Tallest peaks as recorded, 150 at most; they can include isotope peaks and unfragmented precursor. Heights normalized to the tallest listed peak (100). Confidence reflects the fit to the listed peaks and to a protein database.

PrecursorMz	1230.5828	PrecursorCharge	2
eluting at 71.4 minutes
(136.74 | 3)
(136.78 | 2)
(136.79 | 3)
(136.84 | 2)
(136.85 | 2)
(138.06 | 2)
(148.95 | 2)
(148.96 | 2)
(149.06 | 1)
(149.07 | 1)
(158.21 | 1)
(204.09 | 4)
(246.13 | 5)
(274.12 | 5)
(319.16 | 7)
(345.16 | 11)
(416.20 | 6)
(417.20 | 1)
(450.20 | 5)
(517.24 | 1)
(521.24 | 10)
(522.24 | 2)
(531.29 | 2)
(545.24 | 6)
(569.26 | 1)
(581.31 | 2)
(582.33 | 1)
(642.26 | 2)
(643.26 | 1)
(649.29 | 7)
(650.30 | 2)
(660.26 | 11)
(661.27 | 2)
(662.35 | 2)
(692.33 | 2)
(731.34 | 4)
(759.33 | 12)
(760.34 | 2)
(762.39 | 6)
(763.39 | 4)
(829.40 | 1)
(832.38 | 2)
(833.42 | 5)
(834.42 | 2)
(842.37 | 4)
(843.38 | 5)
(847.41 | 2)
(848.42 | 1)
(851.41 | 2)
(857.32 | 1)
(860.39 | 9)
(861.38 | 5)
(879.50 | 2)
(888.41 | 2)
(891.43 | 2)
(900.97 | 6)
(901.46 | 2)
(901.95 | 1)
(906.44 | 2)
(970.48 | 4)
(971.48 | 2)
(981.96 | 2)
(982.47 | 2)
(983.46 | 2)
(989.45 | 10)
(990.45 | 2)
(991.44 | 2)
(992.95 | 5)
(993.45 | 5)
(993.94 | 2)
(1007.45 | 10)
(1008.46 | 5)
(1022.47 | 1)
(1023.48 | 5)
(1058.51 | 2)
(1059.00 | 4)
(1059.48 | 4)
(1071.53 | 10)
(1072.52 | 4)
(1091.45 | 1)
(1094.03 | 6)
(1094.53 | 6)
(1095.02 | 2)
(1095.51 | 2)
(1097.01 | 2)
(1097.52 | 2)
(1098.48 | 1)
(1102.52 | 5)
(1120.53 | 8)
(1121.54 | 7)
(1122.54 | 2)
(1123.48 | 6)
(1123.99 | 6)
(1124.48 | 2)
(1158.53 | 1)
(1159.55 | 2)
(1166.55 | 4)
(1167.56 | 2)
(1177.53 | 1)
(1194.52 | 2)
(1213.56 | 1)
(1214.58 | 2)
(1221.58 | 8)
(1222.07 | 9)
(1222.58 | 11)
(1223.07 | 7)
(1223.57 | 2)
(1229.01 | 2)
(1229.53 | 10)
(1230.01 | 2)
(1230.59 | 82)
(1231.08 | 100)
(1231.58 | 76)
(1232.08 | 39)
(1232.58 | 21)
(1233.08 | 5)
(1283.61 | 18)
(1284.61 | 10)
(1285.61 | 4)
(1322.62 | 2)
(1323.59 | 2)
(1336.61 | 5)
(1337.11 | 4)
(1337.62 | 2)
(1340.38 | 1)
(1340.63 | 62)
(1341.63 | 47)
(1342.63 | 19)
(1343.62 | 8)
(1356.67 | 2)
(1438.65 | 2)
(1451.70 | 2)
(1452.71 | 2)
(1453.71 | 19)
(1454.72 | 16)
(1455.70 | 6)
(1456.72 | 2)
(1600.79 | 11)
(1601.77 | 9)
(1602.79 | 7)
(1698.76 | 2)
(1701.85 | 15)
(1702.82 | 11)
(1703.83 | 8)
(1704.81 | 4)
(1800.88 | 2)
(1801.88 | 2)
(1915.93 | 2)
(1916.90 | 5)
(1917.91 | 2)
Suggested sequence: C[Carbamidomethyl]LAAEDVTFIGPDTHAIQAMGDK [secure]
Modifications: carbamidomethylation on C1
Calculated mass: 2459.1461 Da
Error: +2.0 ppm
Share of listed intensity explained: 73%
Bond coverage: 18 of 22
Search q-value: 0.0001
Taxon: Rattus norvegicus
Precursor neutral mass: 2459.151 Da
Order not fixed by the main ion series: C1-L2, P12-D13, G21-K23
Marked peaks:
246.13  a2
274.12  b2
319.16  y3
345.16  b3
416.20  b4
417.20  b4 13C
450.20  y4
521.24  y5
522.24  y5 13C
545.24  b5
642.26  b6-H2O
649.29  y6
650.30  y6 13C
660.26  b6
661.27  b6 13C
731.34  a7
759.33  b7
760.34  b7 13C
762.39  y7
763.39  y7 13C
833.42  y8
834.42  y8 13C
842.37  b8-H2O
843.38  b8-H2O 13C
851.41  y16^2+
860.39  b8
861.38  b8 13C
900.97  y17^2+
906.44  b17^2+
970.48  y9
971.48  y9 13C
989.45  b9-H2O
990.45  b9-H2O 13C
1007.45  b9
1058.51  y20^2+
1059.00  y20^2+ 13C
1071.53  y10
1094.03  y21^2+
1094.53  y21^2+ 13C
1095.02  y21^2+ 13C2
1102.52  b10-H2O
1120.53  b10
1121.54  b10 13C
1122.54  b10 13C2
1159.55  b11-H2O
1221.58  precursor-H2O^2+
1230.59  precursor^2+
1231.08  precursor^2+ 13C
1231.58  precursor^2+ 13C2
1232.08  precursor^2+ 13C3
1283.61  y12
1284.61  y12 13C
1285.61  y12 13C2
1322.62  y13-H2O
1323.59  y13-NH3
1340.63  y13
1341.63  y13 13C
1342.63  y13 13C2
1453.71  y14
1454.72  y14 13C
1600.79  y15
1698.76  b16
1701.85  y16
1800.88  y17
1801.88  y17 13C
1915.93  y18

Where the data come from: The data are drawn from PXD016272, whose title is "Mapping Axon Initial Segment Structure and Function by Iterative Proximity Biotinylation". The sample under study is from Rattus norvegicus. The study maps the proteome of the neuronal axon initial segment by proximity biotinylation in cultured rat hippocampal neurons. BirA* was fused to NF186, Ndel1 or Trim46 to target membrane, cytosolic and microtubule compartments, with a non-targeted mutant (NF186 lacking FIGQY) or a reversed fusion orientation as comparison. Biotinylated proteins were captured on streptavidin and quantified by spectral counts. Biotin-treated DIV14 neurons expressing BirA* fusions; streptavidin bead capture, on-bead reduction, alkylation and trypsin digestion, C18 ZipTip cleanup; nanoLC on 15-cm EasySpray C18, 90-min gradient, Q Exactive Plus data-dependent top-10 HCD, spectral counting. Experimental condition: strain: Sprague-Dawley; material: primary hippocampal neurons; extract: streptavidin pull-down of biotinylated proteins. Digested with trypsin. The data were collected using HCD fragmentation.